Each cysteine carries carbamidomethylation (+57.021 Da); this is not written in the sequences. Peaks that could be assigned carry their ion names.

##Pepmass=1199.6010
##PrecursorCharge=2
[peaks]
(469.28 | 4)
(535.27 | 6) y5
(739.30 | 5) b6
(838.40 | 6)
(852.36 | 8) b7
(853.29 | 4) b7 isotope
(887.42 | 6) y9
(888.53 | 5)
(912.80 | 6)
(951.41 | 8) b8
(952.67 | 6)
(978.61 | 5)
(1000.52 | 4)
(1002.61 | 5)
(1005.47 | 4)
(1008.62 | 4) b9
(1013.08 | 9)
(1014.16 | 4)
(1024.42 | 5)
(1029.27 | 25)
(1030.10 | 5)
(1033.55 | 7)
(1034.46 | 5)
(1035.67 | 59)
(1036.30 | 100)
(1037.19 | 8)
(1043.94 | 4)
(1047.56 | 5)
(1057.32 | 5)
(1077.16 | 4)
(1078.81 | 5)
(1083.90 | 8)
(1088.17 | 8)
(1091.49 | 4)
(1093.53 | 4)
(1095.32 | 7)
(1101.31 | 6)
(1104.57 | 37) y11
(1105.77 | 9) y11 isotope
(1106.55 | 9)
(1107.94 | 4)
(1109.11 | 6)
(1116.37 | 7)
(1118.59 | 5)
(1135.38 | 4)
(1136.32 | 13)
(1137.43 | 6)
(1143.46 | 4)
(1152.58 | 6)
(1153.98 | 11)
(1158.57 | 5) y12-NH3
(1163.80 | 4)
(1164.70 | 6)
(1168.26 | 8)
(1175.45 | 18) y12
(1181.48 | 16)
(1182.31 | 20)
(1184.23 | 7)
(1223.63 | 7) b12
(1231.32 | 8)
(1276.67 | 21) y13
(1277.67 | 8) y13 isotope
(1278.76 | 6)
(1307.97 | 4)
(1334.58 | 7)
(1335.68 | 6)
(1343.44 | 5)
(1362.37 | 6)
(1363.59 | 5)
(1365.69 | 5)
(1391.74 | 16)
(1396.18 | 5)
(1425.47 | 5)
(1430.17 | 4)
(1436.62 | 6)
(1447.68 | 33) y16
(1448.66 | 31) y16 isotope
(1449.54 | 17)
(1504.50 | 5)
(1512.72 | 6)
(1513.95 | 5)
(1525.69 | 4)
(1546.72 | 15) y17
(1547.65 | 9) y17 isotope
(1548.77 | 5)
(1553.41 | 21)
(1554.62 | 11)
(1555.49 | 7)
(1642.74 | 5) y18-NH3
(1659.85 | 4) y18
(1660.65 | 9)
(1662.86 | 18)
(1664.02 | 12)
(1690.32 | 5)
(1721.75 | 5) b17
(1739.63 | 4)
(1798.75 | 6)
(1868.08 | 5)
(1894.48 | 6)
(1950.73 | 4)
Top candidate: EAFDYIIVGGGTAGCPLAATLSSK
How sure: high, 99%
PTMs: only the fixed ones | Elemental formula: C106H168N26O35S | Mass error: -0.5 ppm | Intensity explained: 26% | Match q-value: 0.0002 | Protein match: Glucose-methanol-choline oxidoreductase N-terminal domain-containing protein (KP509_10G018600, A0A8T2TWN7) | Residues: 49-72

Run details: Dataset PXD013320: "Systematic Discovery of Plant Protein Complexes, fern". Sampled organism(s): Ceratopteris richardii. Recorded for this sample: run type: fraction series; material: frond extract; extract: native extract, size exclusion chromatography. For digestion, trypsin was used. The mass spectrometer used for acquisition was Orbitrap Fusion. Fragment m/z values are accurate only to about 0.5.